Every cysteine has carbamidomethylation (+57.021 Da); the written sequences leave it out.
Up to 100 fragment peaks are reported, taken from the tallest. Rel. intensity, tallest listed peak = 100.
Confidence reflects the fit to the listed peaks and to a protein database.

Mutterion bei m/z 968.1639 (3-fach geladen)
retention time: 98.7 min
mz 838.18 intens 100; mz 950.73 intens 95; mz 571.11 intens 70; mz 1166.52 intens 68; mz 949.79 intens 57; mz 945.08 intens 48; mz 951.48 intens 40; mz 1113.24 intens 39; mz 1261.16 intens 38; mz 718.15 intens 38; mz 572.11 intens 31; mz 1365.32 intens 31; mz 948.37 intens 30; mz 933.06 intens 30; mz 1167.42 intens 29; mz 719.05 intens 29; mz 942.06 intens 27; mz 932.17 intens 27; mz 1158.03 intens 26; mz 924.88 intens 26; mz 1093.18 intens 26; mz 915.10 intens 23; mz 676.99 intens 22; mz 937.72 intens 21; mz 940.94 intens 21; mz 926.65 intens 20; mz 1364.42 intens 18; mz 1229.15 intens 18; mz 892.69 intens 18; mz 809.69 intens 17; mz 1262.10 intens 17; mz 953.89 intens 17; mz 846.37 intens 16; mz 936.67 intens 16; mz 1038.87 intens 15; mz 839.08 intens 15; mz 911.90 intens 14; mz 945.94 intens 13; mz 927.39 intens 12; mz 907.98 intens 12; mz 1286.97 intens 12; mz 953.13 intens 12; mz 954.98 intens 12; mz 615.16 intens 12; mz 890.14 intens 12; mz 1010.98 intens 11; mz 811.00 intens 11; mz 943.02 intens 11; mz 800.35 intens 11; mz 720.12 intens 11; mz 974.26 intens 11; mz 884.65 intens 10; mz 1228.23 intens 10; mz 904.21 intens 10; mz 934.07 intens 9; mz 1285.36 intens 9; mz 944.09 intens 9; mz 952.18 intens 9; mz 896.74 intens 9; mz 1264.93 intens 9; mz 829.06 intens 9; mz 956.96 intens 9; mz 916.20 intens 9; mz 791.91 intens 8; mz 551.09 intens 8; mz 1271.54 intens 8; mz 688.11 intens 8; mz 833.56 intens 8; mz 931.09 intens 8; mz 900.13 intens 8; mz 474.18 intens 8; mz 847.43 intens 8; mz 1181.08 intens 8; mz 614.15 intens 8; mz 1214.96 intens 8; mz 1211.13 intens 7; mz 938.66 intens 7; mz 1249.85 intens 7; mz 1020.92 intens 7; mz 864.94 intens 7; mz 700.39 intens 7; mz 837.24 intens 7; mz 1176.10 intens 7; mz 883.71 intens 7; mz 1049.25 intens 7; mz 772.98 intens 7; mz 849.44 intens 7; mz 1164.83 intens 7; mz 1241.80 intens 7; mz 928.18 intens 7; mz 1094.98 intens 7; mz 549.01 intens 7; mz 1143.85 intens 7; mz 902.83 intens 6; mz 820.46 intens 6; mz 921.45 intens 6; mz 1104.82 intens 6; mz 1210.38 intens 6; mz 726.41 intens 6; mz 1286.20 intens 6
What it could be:
1) TATGVLGDLADTLGPSAGSMIQQFPLWR - highly likely
Calculated mass: 2901.4695 Da; Backbone bonds with an ion: 8 of 27; Neutral mass: 2901.470 Da; Residues the ladder does not order: T1-G4, V5-D11, T12-L13, P15-Q22, L26-R28
Fragment assignments:
y3 +LWR: 474.18
y4 +P: 571.11
y5 +F: 718.15
y6 +Q: 846.37
y14 2+: 809.69
y15 2+ +G: 838.18
y17 2+ +TL: 945.08
y24 2+: 1286.97
b23 2+: 1093.18
b24 2+ +F: 1166.52
y5-H2O: 700.39
b16-H2O 2+: 726.41
y4 M+1: 572.11
y6 M+1: 847.43

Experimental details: The protease used was trypsin. Spectra were acquired by CID fragmentation. Fragments were measured at unit resolution, so match them within 0.5 m/z.